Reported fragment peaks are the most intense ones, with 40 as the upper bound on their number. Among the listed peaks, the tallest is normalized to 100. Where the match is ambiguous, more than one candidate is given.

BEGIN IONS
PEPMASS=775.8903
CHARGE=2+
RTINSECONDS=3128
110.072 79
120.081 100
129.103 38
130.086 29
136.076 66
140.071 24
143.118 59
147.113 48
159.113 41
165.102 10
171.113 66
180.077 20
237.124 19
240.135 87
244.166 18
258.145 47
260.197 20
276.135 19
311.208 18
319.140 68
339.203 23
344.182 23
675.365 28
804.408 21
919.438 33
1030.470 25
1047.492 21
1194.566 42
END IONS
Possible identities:
1. GLSVFQDEGTQELK (almost certain, 99%)
Modified residues: none
Chemical formula: C67H107N17O25
Calculated mass: 1549.7624 Da
Precursor mass error: +2.3 ppm
Neutral mass: 1549.766 Da
Cleavage: one end was not made by the enzyme
Order not shown by the fragments: G1-L2, G9-E12
Assigned peaks:
m/z 120.081: immonium F
m/z 129.103: y1-H2O
m/z 130.086: y1-NH3
m/z 143.118: a2
m/z 147.113: y1
m/z 171.113: b2
m/z 240.135: b3-H2O
m/z 258.145: b3
m/z 260.197: y2
m/z 276.135: int FQ
m/z 339.203: b4-H2O
m/z 675.365: y6
m/z 804.408: y7
m/z 919.438: y8
m/z 1030.470: y9-NH3
m/z 1047.492: y9
m/z 1194.566: y10

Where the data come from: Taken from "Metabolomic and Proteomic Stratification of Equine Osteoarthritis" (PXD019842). Material from Equus caballus was analysed. Conditions of this sample: material: synovial fluid; extract: ProteoMiner depleted. The digesting enzyme was trypsin. Spectra from Q Exactive.